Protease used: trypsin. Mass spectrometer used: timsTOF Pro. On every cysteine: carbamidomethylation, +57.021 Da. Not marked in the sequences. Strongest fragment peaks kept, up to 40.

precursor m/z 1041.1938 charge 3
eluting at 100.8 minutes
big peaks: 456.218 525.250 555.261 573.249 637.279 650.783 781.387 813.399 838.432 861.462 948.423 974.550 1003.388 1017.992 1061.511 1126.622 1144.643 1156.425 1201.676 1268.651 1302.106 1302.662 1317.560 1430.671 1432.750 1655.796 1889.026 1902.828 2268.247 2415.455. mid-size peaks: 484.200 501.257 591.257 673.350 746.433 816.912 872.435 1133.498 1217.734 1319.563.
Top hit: TDTTTATQQNATTLLEETGGLLDQVISATK (confidence 0.90)
Modifications: none | Elemental formula: C130H221N35O53 | Share of listed intensity explained: 40% | Order taken from the database: T1-A6, T7-Q9, N10-A11, T12-T18, G20-L21, Q24-K30
Fragment annotation: b6-H2O at 573.249, b6 at 591.257, y7 at 746.433, y8 at 861.462, b9 at 948.423, y9 at 974.550, y11-H2O at 1126.622, b11 at 1133.498, y11 at 1144.643, y12 at 1201.676, b13-H2O at 1317.560, b14-H2O at 1430.671